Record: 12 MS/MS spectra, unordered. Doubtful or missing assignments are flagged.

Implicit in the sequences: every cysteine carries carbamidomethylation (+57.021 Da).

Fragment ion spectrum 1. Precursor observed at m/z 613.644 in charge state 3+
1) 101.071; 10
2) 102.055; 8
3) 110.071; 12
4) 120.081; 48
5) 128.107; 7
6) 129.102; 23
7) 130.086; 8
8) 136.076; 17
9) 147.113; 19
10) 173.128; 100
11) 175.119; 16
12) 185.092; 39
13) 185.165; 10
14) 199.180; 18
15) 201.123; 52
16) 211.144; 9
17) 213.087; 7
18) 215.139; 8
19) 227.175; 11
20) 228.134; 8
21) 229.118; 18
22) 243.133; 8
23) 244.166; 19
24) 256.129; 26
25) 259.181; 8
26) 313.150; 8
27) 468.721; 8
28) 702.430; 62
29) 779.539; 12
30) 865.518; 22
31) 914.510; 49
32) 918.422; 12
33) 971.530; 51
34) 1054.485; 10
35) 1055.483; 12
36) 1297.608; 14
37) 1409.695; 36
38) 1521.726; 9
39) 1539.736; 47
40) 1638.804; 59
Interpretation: SLVEIIEHGLNDENQ[Deamidated]K
Estimated confidence: doubtful
Competing matches: SLVEIIEHGLN[Deamidated]DENQK, doubtful; SLVEIIEHGLNDEN[Deamidated]QK, doubtful
Positional isomers that this scan does not fully resolve.
Explained peaks for the first candidate:
102.055 → immonium E
110.071 → immonium H
129.102 → y1-H2O
130.086 → y1-NH3
147.113 → y1
173.128 → a2
201.123 → b2
918.422 → y8
1055.483 → y9
1297.608 → y11
1521.726 → y13-H2O
1539.736 → y13
1638.804 → y14

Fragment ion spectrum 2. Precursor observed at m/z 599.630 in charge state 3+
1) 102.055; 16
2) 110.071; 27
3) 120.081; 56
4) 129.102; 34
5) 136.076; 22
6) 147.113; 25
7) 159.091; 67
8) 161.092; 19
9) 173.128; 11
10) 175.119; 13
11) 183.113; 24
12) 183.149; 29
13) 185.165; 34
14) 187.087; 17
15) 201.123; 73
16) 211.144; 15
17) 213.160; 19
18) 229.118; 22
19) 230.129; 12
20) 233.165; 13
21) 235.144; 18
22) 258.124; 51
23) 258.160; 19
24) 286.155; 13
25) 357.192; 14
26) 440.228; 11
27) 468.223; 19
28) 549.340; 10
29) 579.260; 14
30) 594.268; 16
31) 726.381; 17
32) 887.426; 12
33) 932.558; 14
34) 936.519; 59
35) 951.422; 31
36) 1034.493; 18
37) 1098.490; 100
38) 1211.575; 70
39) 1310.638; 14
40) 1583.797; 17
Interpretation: EVAWVIFDEIHYM[Oxidation]K isolated at M+1
Estimated confidence: confident
Chemical formula: C85H122N18O23S
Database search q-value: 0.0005
Explained peaks:
102.055 → a1
110.071 → immonium H
120.081 → immonium F
129.102 → y1-H2O
136.076 → immonium Y
147.113 → y1
159.091 → immonium W
185.165 → int(VI-CO)
201.123 → a2
213.160 → int(VI)
229.118 → b2
230.129 → int(AW-CO)
258.124 → int(AW)
258.160 → int(WV-CO)
286.155 → int(WV)
357.192 → int(VAW)
468.223 → b4-H2O
594.268 → y4
887.426 → y7-CH4SO
951.422 → y7
1034.493 → y8-CH4SO
1098.490 → y8
1211.575 → y9
1310.638 → y10

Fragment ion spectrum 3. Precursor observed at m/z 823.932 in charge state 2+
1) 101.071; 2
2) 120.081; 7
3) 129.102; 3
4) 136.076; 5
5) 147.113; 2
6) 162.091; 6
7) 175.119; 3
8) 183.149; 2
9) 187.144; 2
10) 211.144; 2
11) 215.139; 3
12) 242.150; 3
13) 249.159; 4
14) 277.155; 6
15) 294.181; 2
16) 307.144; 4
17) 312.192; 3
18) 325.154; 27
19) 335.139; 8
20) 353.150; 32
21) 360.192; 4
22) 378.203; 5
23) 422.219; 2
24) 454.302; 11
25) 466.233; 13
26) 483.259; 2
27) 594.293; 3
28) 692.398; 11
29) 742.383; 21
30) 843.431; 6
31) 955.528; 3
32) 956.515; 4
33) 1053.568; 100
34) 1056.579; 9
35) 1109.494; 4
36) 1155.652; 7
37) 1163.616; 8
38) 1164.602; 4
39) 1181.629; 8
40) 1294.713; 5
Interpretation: [Acetyl]-FYLQPLTPAEAAQR
Estimated confidence: fairly confident
Chemical formula: C76H115N19O22
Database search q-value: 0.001
Explained peaks:
101.071 → immonium Q
120.081 → immonium F
136.076 → immonium Y
162.091 → a1
175.119 → y1
183.149 → int(PL-CO)
187.144 → int(LT-CO)
211.144 → int(PL)
215.139 → int(LT)
242.150 → int(LQ)
249.159 → int(YL-CO)
277.155 → int(YL)
294.181 → int(PLT-H2O)
312.192 → int(PLT)
325.154 → a2
335.139 → b2-H2O
353.150 → b2
422.219 → y8 2+
466.233 → b3
594.293 → b4
742.383 → y7
843.431 → y8
956.515 → y9
1053.568 → y10
1163.616 → y11-H2O
1164.602 → y11-NH3
1181.629 → y11
1294.713 → y12

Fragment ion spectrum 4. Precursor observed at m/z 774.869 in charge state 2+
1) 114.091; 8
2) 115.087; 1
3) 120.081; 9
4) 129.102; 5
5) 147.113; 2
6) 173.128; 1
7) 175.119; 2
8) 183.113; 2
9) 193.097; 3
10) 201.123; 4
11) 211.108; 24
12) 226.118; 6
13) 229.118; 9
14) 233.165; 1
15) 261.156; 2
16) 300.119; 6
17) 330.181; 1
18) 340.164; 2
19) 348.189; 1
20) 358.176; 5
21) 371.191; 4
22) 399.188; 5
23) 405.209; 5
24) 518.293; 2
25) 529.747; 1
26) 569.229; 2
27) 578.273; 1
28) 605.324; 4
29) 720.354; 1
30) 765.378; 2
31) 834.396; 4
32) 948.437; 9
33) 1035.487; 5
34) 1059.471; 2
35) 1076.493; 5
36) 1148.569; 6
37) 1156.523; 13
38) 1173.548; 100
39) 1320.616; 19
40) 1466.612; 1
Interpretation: [Acetyl]-VSFPQNNDSLGSNK
Estimated confidence: fairly confident
Chemical formula: C65H101N19O25
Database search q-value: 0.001
Explained peaks:
114.091 → a1
120.081 → immonium F
129.102 → y1-H2O
147.113 → y1
201.123 → a2
211.108 → b2-H2O
226.118 → int(PQ)
229.118 → b2
261.156 → y2
330.181 → y3-H2O
340.164 → int(PQN)
348.189 → y3
358.176 → b3-H2O
405.209 → y4
518.293 → y5
529.747 → y10-H2O 2+
569.229 → int(PQNND)
578.273 → y11-H2O 2+
605.324 → y6
720.354 → y7
834.396 → y8
948.437 → y9
1059.471 → y10-NH3
1076.493 → y10
1156.523 → y11-NH3
1173.548 → y11
1320.616 → y12

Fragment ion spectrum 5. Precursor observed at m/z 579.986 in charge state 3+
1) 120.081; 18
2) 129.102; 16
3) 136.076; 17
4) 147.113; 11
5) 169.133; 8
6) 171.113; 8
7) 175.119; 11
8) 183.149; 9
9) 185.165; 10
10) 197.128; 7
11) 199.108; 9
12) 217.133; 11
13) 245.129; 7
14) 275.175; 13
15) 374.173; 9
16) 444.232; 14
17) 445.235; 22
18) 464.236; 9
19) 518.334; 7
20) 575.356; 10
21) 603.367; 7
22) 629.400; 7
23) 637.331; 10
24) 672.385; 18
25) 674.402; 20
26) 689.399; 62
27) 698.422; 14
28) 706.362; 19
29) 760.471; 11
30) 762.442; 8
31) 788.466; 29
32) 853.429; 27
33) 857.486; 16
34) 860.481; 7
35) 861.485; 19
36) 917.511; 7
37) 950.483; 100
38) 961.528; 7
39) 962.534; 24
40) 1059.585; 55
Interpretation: K[Methyl]IYVGNVPFEITSEK
Estimated confidence: leaning
Explained peaks:
120.081 → immonium F
129.102 → y1-H2O
136.076 → immonium Y
147.113 → y1
169.133 → int(VP-CO)
197.128 → int(VP)
217.133 → int(PF-CO)
245.129 → int(PF)
374.173 → int(PFE)
464.236 → y4
518.334 → b4
575.356 → b5
689.399 → b6
706.362 → y6
760.471 → a7
788.466 → b7
853.429 → y7
950.483 → y8

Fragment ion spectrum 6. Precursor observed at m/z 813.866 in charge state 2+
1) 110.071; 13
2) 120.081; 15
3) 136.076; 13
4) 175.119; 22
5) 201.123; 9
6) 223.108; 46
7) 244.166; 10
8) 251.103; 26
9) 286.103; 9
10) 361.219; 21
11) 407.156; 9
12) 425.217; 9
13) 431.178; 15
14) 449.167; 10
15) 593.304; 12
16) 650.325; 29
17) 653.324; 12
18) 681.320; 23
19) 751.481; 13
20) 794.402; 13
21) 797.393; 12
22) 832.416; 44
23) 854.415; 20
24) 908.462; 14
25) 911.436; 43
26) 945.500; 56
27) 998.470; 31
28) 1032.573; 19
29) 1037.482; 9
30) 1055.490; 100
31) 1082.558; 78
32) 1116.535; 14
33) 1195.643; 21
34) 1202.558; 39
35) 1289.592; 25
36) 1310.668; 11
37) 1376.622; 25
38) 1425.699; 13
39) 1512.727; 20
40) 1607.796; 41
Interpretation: SYSSFGSGGFGPASYR
Estimated confidence: confident
Chemical formula: C73H99N19O24
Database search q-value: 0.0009
Cleavage: one end was not made by the enzyme
Explained peaks:
120.081 → immonium F
136.076 → immonium Y
175.119 → y1
223.108 → a2
251.103 → b2
407.156 → b4-H2O
425.217 → y3
593.304 → y5
650.325 → y6
797.393 → y7
854.415 → y8
911.436 → y9
998.470 → y10
1037.482 → y11-H2O
1055.490 → y11
1202.558 → y12
1289.592 → y13
1376.622 → y14

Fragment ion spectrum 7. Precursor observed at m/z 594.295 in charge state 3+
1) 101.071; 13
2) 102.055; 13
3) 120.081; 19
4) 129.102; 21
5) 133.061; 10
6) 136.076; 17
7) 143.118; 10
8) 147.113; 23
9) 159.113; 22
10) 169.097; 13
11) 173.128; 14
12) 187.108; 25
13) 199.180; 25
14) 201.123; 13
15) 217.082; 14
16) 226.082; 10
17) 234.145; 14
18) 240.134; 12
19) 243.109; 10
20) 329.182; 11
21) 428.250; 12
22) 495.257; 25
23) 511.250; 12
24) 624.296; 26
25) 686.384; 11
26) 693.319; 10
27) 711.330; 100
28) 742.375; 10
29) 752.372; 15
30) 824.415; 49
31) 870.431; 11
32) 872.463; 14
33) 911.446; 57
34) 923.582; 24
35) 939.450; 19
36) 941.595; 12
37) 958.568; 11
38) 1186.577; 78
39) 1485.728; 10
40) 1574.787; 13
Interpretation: VSAGLAENQSLSEAW[Trp->Kynurenin]SK
Estimated confidence: fairly confident
Chemical formula: C75H121N21O29
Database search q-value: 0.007
Protein: Photosystem II CP47 reaction center protein (psbB, Q3C1K3)
Location: 288-304
Explained peaks:
101.071 → immonium Q
102.055 → immonium E
129.102 → y1-H2O
147.113 → y1
159.113 → a2
169.097 → b2-H2O
173.128 → int(SL-CO)
187.108 → b2
201.123 → int(SL)
217.082 → int(SE)
234.145 → y2
240.134 → b3-H2O
243.109 → int(NQ)
329.182 → int(QSL)
428.250 → b5
495.257 → y4
511.250 → y9-H2O 2+
624.296 → y5
693.319 → y6-H2O
711.330 → y6
742.375 → b8
824.415 → y7
870.431 → b9
911.446 → y8
939.450 → b10-H2O

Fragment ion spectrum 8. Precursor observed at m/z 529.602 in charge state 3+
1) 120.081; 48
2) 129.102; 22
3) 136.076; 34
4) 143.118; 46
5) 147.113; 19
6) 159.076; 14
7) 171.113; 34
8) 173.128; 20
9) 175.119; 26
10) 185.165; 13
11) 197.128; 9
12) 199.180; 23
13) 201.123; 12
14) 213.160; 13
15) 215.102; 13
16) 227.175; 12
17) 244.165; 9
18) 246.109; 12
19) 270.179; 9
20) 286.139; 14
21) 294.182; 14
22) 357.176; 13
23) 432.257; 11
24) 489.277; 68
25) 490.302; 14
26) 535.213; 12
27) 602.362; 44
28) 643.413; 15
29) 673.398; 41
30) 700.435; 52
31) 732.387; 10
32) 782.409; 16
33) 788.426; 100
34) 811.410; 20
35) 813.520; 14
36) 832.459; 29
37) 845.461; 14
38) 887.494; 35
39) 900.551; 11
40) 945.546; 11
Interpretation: YQNEVAVYEPVFK isolated at M+1
Estimated confidence: fairly confident
Chemical formula: C75H108N16O22
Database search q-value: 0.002
Explained peaks:
120.081 → immonium F
129.102 → y1-H2O
136.076 → immonium Y
147.113 → y1
197.128 → y3 2+
294.182 → y2
490.302 → y4
535.213 → b4
782.409 → y6

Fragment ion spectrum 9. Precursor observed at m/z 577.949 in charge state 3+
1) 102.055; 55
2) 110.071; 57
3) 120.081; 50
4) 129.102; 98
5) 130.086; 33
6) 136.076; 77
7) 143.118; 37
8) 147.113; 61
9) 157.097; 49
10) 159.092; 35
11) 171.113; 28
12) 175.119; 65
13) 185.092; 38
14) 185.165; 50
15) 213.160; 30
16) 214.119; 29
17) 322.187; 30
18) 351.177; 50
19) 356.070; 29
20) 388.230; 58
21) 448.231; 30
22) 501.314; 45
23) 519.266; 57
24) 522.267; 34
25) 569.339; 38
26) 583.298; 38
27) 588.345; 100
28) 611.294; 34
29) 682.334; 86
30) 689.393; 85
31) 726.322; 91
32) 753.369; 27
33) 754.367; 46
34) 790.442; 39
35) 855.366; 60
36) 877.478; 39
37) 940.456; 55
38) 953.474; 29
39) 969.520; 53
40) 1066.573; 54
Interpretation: NVHPYDESTTSLVNR
Estimated confidence: leaning
Explained peaks:
102.055 → immonium E
110.071 → immonium H
136.076 → immonium Y
175.119 → y1
185.165 → int(LV-CO)
213.160 → int(LV)
214.119 → b2
351.177 → b3
388.230 → y3
448.231 → b4
501.314 → y4
583.298 → a5
588.345 → y5
611.294 → b5
682.334 → y12-H2O 2+
689.393 → y6
726.322 → b6
790.442 → y7
855.366 → b7
877.478 → y8

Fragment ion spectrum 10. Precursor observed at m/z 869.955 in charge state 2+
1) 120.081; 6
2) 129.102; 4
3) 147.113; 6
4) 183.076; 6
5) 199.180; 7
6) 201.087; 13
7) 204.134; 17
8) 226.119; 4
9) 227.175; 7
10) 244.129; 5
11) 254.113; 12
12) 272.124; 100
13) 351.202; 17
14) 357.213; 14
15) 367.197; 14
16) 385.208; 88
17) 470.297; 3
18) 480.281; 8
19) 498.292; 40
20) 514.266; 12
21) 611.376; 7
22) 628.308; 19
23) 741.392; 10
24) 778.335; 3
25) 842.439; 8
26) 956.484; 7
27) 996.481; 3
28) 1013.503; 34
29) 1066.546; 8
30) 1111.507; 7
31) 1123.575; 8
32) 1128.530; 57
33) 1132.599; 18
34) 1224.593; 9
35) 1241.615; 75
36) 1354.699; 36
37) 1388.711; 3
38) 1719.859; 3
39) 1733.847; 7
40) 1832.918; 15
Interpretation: [Acetyl]-TGALLLDGNTLNYFGK
Estimated confidence: leaning
Explained peaks:
120.081 → immonium F
129.102 → y1-H2O
147.113 → y1
183.076 → b2-H2O
199.180 → int(LL-CO)
201.087 → b2
204.134 → y2
227.175 → int(LL)
244.129 → a3
254.113 → b3-H2O
272.124 → b3
351.202 → y3
357.213 → a4
367.197 → b4-H2O
385.208 → b4
470.297 → a5
480.281 → b5-H2O
498.292 → b5
514.266 → y4
611.376 → b6
628.308 → y5
741.392 → y6
842.439 → y7
956.484 → y8
996.481 → y9-NH3
1013.503 → y9
1111.507 → y10-NH3
1128.530 → y10
1224.593 → y11-NH3
1241.615 → y11
1354.699 → y12
1388.711 → b13

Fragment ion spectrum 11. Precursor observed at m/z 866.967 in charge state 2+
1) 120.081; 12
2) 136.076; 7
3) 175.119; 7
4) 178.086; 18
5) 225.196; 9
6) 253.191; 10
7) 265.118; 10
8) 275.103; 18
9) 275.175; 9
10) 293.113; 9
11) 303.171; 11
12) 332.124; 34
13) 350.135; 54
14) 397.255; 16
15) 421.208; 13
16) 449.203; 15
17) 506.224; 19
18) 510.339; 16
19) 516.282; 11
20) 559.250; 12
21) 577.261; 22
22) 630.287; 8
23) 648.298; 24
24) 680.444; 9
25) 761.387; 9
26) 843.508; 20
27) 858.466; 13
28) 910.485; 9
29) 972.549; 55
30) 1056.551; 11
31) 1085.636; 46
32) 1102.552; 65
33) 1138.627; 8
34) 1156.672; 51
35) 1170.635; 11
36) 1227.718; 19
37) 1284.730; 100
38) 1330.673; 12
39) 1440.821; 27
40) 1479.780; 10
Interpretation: [Acetyl]-YSGVGAAIEYAVLHLK
Estimated confidence: fairly confident
Chemical formula: C81H125N19O23
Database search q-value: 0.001
Explained peaks:
136.076 → immonium Y
178.086 → a1
265.118 → a2
275.103 → b2-H2O
293.113 → b2
332.124 → b3-H2O
350.135 → b3
397.255 → y3
421.208 → a4
449.203 → b4
506.224 → b5
510.339 → y4
559.250 → b6-H2O
577.261 → b6
630.287 → b7-H2O
648.298 → b7
680.444 → y6
761.387 → b8
843.508 → y7
972.549 → y8
1085.636 → y9
1156.672 → y10
1227.718 → y11
1284.730 → y12
1440.821 → y14

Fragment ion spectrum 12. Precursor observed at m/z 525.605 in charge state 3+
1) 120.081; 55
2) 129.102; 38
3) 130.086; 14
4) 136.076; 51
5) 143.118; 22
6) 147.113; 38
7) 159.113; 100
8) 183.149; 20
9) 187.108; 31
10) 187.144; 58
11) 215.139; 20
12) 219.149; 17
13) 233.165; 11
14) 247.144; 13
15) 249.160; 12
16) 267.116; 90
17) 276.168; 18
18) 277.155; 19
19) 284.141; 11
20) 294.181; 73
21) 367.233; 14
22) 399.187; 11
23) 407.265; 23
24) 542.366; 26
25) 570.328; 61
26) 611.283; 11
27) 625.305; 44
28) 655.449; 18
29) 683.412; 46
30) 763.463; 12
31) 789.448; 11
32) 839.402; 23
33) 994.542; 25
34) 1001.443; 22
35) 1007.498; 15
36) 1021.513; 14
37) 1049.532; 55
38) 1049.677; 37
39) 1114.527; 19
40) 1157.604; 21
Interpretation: TLFVINFDPHN[Deamidated]TR
Estimated confidence: leaning
Explained peaks:
120.081 → immonium F
187.144 → a2
215.139 → b2
276.168 → y2
625.305 → y5
1001.443 → y8
1114.527 → y9

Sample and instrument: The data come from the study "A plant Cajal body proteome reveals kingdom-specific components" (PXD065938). Biological source: Nicotiana benthamiana. For digestion, trypsin was used. Fragment peaks have been charge-reduced to 1+ wherever their charge could be determined.